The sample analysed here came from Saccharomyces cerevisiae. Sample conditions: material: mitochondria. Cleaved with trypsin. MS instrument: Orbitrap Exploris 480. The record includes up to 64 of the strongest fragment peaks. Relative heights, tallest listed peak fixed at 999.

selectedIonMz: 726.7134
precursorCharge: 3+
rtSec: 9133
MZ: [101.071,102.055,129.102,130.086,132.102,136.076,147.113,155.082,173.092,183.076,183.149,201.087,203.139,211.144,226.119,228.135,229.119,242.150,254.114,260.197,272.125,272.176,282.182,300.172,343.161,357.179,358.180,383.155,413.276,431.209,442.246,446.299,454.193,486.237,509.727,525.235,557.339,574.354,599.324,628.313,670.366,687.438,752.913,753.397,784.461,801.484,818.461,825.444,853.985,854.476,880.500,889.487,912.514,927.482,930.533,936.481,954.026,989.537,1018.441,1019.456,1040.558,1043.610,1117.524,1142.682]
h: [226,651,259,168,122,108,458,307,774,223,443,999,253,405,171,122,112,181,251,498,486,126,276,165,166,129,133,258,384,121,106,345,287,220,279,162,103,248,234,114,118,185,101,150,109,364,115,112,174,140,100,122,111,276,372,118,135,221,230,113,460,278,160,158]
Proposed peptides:
1. EAAEAAIQVEVLENLQSVLK with an aluminium ion in place of three protons (+23.958 Da); the site is not settled: 90%
Protein: ATP synthase subunit delta, mitochondrial (ATP16, Q12165)
Position in protein: 141-160
Species: Saccharomyces cerevisiae
Fragment assignments: Imm-Q (101.071) | a1 (102.055) | y1-H2O (129.102) | y1-NH3 (130.086) | y1 (147.113) | a2 (173.092) | b2-H2O (183.076) | b2 (201.087) | internal QV (228.135) | internal IQ (242.150) | b3-H2O (254.114) | y2 (260.197) | b3 (272.125) | internal AAEA (343.161) | internal LEN (357.179) | b4-H2O (383.155) | y4 (446.299) | b5-H2O (454.193) | b6-H2O (525.235) | y5-NH3 (557.339) | y5 (574.354) | y6 (687.438) | y13-H2O^2 (752.913) | y13-NH3^2 (753.397) | y7-NH3 (784.461) | y7 (801.484) | y14^2 (818.461) | y16^2 (889.487) | y8-H2O (912.514) | y8 (930.533) | y18^2 (989.537) | b10-H2O (1018.441) | y9 (1043.610) | b11-H2O (1117.524) | y10 (1142.682)